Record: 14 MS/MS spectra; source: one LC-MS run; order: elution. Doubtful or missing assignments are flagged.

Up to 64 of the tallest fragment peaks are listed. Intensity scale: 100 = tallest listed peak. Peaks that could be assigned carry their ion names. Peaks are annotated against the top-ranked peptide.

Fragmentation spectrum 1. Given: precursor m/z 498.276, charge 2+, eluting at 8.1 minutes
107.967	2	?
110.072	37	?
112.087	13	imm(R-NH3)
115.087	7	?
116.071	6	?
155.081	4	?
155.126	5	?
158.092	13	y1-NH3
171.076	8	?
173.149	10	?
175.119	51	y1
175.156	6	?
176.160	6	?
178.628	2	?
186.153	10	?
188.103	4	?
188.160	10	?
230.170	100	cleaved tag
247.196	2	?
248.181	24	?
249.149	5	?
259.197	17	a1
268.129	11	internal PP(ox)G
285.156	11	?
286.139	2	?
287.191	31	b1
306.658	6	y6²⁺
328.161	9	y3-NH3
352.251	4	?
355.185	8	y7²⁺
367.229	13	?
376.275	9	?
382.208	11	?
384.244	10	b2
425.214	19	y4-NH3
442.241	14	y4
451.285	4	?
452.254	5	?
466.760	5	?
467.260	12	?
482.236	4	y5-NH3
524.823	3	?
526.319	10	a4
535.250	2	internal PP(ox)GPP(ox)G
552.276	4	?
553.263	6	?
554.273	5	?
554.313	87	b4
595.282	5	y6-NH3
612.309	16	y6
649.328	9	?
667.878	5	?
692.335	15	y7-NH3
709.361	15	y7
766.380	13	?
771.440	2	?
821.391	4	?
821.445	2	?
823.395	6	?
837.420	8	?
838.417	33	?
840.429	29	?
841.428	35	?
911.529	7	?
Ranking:
1. (tmt)-GPP(ox)GPP(ox)GR 35%

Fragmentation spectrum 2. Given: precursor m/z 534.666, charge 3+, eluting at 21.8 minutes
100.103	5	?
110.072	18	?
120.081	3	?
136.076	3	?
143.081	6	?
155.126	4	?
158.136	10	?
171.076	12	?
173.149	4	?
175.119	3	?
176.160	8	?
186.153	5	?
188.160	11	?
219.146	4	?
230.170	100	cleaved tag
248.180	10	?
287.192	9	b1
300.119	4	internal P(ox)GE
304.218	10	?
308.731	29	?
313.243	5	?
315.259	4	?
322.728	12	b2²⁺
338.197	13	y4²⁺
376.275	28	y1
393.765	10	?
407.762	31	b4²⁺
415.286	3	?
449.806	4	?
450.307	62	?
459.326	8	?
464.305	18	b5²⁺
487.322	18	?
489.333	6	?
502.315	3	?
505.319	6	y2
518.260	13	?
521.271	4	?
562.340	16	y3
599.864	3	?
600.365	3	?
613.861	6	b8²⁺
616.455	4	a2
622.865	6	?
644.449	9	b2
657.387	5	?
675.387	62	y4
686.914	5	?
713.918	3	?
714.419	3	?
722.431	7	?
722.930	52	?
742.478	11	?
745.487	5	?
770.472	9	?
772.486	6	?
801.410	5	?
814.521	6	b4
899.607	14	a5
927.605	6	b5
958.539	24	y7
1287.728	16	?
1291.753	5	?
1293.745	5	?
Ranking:
1. (tmt)-GK(tmt)P(ox)GLP(ox)GEK(tmt) 75%

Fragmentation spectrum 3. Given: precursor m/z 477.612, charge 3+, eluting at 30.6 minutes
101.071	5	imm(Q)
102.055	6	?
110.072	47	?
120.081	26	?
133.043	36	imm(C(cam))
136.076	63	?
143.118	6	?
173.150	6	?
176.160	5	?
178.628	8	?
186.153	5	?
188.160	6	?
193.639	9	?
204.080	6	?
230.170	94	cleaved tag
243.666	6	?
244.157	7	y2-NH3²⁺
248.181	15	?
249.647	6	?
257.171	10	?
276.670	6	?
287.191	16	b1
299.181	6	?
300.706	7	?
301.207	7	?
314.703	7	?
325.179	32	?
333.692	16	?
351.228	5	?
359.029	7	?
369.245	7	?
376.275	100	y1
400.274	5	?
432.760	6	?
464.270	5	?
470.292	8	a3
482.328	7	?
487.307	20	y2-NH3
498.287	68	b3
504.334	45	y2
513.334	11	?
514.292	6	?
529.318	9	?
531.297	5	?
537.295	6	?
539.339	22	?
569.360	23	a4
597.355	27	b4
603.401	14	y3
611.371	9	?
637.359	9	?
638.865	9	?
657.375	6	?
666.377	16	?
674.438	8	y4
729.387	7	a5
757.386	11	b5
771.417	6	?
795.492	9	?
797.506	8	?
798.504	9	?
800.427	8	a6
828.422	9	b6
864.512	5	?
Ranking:
1. (tmt)-GPNVC(cam)AVQK(tmt) 99%
Protein: Transforming growth factor-beta-induced protein ig-h3 (TGFBI, Q15582); Residues: 45-53

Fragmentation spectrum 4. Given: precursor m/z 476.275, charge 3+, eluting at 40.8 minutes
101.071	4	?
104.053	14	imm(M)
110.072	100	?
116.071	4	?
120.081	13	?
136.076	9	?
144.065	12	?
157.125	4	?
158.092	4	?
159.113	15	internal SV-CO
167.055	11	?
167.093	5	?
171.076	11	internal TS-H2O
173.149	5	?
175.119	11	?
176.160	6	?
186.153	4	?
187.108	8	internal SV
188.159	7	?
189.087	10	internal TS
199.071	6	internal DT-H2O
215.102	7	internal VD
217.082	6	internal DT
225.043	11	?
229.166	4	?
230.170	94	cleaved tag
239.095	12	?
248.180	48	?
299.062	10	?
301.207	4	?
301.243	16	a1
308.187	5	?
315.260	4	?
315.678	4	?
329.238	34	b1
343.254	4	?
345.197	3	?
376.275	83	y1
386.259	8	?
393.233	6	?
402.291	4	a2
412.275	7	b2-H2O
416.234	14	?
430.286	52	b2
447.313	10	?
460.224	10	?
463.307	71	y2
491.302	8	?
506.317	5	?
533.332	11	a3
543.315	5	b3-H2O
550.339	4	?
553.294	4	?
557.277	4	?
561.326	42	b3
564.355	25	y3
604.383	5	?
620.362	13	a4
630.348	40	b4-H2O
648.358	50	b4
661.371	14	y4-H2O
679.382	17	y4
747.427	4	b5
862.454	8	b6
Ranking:
1. (tmt)-VTMSVDTSK(tmt) selected as M+1 99%
Protein: Immunoglobulin heavy variable 4-28 (IGHV4-28, A0A0C4DH34); Residues: 87-95

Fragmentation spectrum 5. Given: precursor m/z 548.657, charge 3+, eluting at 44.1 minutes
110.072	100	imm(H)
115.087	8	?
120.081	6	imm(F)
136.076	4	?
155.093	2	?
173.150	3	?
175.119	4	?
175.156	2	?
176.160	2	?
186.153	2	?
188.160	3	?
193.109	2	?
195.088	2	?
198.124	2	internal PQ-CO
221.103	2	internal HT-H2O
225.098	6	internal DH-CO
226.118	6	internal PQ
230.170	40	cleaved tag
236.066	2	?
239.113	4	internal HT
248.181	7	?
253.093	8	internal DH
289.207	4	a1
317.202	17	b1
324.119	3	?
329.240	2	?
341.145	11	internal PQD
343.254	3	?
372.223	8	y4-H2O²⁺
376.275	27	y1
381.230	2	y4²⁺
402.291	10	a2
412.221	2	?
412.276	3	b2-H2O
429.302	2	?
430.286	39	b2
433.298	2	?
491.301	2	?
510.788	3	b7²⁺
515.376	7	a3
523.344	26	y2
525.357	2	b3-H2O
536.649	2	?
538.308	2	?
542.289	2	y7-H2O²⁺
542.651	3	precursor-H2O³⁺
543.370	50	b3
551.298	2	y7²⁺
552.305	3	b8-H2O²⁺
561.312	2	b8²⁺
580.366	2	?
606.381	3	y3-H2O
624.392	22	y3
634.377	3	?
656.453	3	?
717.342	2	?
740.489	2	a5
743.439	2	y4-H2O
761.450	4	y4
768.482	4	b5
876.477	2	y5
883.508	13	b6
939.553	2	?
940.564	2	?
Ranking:
1. (tmt)-SILPQDHTFK(tmt) 99%
Protein: MAM domain-containing protein 2 (MAMDC2, Q7Z304); Residues: 202-211

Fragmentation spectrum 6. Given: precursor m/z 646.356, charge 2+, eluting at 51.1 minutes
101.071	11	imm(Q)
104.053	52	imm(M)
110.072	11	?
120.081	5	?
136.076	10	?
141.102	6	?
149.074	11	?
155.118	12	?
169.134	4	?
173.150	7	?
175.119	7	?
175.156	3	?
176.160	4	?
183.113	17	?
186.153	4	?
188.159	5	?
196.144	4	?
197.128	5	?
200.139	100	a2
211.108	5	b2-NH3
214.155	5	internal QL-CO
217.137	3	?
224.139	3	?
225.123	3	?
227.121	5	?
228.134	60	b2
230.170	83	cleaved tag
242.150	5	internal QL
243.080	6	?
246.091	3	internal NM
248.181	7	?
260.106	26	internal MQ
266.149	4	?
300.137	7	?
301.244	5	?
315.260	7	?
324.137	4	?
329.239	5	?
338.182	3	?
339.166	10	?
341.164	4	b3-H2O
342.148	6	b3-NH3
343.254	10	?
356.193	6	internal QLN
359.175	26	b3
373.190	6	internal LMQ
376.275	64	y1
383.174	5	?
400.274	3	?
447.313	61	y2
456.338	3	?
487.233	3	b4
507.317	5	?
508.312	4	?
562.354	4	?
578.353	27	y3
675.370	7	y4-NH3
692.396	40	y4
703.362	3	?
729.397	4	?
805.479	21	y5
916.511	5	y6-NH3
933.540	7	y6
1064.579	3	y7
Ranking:
1. NLMQLNMAK(tmt) 99%
Protein: Keratocan (KERA, O60938); Residues: 193-201

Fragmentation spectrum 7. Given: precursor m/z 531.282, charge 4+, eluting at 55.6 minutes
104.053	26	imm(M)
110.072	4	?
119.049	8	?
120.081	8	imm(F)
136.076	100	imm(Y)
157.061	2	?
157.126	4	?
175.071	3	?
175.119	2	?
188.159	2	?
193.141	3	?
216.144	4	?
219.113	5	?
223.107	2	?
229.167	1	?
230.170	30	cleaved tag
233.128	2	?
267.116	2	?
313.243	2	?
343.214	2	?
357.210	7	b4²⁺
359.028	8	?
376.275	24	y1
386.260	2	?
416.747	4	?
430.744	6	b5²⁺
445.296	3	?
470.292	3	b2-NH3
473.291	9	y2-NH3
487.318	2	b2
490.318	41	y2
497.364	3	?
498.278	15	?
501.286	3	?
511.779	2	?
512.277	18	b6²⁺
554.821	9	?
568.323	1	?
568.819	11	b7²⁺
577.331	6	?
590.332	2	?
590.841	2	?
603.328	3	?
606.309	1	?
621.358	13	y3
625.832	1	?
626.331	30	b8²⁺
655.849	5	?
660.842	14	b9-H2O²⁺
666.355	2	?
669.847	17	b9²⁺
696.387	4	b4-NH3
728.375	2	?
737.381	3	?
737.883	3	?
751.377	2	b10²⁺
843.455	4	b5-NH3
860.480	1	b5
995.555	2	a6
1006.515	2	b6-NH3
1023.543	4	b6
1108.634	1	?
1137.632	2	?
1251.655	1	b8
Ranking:
1. (tmt)-TRPEFYLN(deam)SYMNK(tmt) 99%
Protein: Collagen alpha-3(VI) chain (COL6A3, P12111); Residues: 1076-1088

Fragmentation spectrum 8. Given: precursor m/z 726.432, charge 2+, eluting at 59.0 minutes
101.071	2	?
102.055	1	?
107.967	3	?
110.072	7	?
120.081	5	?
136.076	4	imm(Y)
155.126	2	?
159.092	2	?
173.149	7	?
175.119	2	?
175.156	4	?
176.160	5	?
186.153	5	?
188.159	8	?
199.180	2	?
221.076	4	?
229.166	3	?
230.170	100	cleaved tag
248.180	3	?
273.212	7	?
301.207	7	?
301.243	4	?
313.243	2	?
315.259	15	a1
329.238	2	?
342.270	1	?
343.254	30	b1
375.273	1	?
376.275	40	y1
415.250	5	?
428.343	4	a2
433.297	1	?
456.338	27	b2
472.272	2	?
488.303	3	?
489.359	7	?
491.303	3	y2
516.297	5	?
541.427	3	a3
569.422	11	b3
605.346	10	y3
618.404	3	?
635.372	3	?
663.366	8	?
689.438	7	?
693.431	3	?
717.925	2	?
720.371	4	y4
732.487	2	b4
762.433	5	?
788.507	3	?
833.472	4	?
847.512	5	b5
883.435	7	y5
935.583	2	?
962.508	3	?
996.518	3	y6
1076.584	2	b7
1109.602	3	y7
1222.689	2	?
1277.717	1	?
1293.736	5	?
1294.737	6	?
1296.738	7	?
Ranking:
1. (tmt)-LLIYDNN(deam)K(tmt) 99%
Protein: Immunoglobulin lambda variable 1-51 (IGLV1-51, P01701); Residues: 66-73

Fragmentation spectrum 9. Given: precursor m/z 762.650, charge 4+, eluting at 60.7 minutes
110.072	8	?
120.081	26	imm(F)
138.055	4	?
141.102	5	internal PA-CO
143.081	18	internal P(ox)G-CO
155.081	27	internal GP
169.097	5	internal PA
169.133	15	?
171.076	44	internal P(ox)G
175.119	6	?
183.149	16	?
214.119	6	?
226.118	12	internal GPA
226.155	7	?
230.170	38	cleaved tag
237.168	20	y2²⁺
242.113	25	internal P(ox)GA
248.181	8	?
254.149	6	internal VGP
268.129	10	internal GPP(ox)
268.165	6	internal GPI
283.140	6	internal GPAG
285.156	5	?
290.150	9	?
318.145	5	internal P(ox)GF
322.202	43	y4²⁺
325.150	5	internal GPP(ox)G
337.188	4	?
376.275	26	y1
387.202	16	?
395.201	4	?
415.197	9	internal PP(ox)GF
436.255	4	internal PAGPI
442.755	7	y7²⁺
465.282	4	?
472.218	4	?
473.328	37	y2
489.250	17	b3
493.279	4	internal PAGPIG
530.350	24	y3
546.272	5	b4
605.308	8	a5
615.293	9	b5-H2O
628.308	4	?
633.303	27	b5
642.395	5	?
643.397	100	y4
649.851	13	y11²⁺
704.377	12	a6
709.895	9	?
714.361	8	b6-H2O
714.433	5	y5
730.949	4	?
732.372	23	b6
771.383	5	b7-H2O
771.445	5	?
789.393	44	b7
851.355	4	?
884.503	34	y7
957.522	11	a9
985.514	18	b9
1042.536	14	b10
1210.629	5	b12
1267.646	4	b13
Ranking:
1. (tmt)-GSDGSVGPVGPAGPIGSAGPP(ox)GFP(ox)GAP(ox)GPK(tmt) 65%

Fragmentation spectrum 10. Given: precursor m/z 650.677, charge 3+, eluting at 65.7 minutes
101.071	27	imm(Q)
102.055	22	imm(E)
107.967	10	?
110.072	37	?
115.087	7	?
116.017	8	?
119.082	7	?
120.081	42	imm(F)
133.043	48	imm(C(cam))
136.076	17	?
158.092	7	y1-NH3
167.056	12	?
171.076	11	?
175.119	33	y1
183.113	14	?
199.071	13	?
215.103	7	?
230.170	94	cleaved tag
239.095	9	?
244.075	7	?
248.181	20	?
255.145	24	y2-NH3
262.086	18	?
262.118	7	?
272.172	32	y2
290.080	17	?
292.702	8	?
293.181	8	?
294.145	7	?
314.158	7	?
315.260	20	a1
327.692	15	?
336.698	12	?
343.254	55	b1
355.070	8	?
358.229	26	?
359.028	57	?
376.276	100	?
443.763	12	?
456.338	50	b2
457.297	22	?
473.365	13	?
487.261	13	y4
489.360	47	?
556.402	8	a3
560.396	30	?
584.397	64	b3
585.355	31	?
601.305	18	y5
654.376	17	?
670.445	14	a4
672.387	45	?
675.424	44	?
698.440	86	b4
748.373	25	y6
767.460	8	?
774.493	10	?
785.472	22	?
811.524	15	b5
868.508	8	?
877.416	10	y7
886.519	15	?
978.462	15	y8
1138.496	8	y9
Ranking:
1. (tmt)-IIQNIC(cam)TEFNSQPR selected as M+1 99%
Protein: Vitrin (VIT, Q6UXI7); Residues: 664-677

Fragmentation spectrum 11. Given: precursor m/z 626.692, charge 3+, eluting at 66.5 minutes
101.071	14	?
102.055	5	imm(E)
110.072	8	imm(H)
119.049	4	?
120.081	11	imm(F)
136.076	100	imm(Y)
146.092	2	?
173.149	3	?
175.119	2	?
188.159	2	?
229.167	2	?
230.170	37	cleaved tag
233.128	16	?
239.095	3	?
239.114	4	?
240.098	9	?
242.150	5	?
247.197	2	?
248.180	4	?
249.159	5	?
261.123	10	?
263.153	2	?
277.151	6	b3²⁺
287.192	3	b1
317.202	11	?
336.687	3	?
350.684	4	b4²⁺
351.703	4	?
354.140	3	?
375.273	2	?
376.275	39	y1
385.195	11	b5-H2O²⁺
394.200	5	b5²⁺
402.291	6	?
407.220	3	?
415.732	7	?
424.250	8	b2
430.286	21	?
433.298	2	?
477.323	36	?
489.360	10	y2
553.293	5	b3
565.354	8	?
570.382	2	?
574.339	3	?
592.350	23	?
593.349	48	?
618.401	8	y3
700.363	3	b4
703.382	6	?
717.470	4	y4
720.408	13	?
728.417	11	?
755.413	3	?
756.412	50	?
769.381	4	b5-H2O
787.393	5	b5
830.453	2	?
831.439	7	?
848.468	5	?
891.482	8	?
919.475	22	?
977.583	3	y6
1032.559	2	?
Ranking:
1. (tmt)-GHEFSIPYVELK(tmt) selected as M+1 99%
Protein: Tenascin-N (TNN, Q9UQP3); Residues: 1262-1273

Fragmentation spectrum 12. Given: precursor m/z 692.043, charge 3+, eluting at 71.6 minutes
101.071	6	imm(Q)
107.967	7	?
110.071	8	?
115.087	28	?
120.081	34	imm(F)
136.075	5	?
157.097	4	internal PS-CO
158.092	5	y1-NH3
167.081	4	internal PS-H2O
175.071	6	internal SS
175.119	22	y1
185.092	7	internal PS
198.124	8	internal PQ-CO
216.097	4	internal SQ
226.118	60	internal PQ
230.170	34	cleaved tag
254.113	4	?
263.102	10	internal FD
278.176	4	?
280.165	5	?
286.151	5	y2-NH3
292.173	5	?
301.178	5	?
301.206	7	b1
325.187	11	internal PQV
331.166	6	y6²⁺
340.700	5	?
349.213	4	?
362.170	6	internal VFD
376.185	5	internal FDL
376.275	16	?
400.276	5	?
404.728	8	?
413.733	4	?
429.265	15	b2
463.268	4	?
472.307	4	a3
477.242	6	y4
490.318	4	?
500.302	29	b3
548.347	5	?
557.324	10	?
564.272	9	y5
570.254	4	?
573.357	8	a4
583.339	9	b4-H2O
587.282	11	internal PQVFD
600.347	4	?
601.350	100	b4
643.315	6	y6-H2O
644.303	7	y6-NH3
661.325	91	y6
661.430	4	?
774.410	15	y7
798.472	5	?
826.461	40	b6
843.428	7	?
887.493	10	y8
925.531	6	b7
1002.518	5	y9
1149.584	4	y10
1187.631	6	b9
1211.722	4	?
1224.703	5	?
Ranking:
1. (tmt)-AQATPQVFDLLPSSSQR 99%
Protein: Thrombospondin-4 (THBS4, P35443); Residues: 24-40

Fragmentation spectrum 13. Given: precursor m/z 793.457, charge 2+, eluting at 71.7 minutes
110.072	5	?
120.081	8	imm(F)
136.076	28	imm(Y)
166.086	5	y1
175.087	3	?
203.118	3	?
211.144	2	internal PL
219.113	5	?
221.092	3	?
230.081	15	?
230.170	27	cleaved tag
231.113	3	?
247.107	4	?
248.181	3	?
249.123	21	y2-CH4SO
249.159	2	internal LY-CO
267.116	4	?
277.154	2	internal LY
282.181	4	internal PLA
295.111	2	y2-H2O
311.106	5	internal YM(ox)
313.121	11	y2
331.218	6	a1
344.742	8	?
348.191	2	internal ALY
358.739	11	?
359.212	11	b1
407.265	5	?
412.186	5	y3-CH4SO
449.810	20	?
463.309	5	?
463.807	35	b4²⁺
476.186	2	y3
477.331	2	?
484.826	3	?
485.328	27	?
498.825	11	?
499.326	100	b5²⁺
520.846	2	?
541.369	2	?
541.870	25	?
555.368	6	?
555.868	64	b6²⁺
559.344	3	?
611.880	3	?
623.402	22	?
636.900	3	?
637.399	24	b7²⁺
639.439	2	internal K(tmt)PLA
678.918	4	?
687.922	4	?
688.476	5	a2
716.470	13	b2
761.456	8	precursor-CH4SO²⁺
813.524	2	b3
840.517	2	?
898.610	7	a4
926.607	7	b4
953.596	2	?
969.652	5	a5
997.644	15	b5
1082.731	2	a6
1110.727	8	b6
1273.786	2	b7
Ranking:
1. (tmt)-EK(tmt)PLALYM(ox)F 99%
Protein: Aldehyde dehydrogenase, dimeric NADP-preferring (ALDH3A1, P30838); Residues: 359-367

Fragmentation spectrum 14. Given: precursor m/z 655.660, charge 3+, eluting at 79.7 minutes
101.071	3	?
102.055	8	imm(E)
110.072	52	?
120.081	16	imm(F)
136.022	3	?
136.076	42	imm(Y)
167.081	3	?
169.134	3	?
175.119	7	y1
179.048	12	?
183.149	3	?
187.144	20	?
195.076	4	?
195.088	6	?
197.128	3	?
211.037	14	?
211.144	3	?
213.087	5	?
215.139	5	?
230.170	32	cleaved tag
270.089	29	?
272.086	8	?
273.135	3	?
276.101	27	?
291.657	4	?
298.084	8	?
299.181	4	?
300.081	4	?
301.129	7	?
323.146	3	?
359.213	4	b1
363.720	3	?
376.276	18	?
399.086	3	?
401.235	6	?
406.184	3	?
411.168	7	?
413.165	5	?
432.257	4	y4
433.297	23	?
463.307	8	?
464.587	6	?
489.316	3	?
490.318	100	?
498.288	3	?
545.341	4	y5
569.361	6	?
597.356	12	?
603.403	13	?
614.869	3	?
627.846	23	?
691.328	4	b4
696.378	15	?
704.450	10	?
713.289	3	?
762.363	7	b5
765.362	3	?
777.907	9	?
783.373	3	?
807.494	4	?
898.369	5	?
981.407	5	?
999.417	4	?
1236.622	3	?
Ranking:
1. (tmt)-EAC(cam)TAYVDFMISVAR selected as M+3 40%

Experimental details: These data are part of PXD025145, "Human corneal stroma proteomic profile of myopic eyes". Taxonomy: Homo sapiens. Sample details: run type: fraction series; material: corneal stroma tissue (surgical lenticule); clinical group: myopia; tmt channels: low myopia (3 pools) and high myopia (3 pools); fraction: fraction 11. Protease used: trypsin. The peptide ions were fragmented by HCD; the mass spectrometer was Q Exactive.